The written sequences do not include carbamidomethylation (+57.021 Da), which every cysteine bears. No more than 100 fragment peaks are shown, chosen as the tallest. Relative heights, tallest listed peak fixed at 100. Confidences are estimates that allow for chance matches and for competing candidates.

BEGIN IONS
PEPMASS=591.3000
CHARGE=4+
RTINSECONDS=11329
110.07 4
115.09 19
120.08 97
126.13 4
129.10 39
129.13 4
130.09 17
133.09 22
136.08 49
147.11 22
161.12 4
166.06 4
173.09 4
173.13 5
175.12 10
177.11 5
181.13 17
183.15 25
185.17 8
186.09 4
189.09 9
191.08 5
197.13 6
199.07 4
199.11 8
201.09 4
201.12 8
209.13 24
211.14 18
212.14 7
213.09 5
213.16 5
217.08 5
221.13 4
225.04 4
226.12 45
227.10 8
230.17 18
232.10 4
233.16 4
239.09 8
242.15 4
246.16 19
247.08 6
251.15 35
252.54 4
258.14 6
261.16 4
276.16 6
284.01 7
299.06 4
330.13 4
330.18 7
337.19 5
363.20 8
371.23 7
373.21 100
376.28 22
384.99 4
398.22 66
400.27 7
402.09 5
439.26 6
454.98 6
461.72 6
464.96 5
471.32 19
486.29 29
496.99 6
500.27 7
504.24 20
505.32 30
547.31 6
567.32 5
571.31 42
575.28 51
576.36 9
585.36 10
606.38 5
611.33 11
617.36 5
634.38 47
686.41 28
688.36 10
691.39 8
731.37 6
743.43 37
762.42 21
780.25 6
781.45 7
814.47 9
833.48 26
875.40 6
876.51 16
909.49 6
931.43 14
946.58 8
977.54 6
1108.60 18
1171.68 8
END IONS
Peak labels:
y1: 147.11
y2: 276.16
y3: 373.21
y4: 486.29
y5: 585.36
y6: 686.41
y7: 833.48
y8: 946.58
y10: 1171.68
b3: 371.23
b4: 500.27
b5: 571.31
y1-H2O: 129.10
y1-NH3: 130.09
y2-H2O: 258.14
b3-H2O^2: 177.11
int EEA: 330.13
int VLPE: 439.26
imm F: 120.08
Peptide: KIEEAMDGSETPQLFTVLPEK [highly likely, 90%]
Modifications: none | Formula: C104H168N24O36S | Monoisotopic mass: 2361.1774 Da | Error: -2.7 ppm | Bonds covered: 12 of 20 | From protein: Splicing factor 3B subunit 2 (SF3B2, Q13435) | Protein positions: 770-790 | Species: Homo sapiens

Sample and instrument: Sampled organism(s): Homo sapiens. Experimental condition: strain: HEK293T; material: cells; method: Q Exactive, data-dependent MS/MS. The proteins were cleaved with trypsin. Peptides were fragmented with HCD.